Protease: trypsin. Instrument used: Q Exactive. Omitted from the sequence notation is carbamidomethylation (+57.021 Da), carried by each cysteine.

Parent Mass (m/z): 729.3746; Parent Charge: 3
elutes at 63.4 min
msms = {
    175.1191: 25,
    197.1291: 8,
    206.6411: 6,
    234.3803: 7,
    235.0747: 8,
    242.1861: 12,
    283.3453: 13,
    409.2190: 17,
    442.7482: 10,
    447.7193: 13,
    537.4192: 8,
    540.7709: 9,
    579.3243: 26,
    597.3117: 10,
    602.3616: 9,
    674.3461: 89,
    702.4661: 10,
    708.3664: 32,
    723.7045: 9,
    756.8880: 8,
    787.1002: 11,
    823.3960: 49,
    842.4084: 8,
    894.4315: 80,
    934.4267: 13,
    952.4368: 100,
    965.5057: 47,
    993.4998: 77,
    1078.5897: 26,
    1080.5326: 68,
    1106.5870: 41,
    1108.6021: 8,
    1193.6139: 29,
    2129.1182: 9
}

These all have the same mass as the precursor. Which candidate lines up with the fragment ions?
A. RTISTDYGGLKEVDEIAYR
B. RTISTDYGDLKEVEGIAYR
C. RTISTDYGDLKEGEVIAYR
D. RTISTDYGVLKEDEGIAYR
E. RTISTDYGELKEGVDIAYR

D

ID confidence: confident
Fragment ions:
y1: 175.1191
int(LK): 242.1861
y3: 409.2190
b8++: 447.7193
y9++: 540.7709
y5: 579.3243
y10++: 597.3117
b6: 674.3461
y6: 708.3664
prec-NH3+++: 723.7045
y13++: 756.8880
y7: 823.3960
b8: 894.4315
y8-H2O: 934.4267
y8: 952.4368
a9: 965.5057
b9: 993.4998
a10: 1078.5897
y9: 1080.5326
b10: 1106.5870
y10: 1193.6139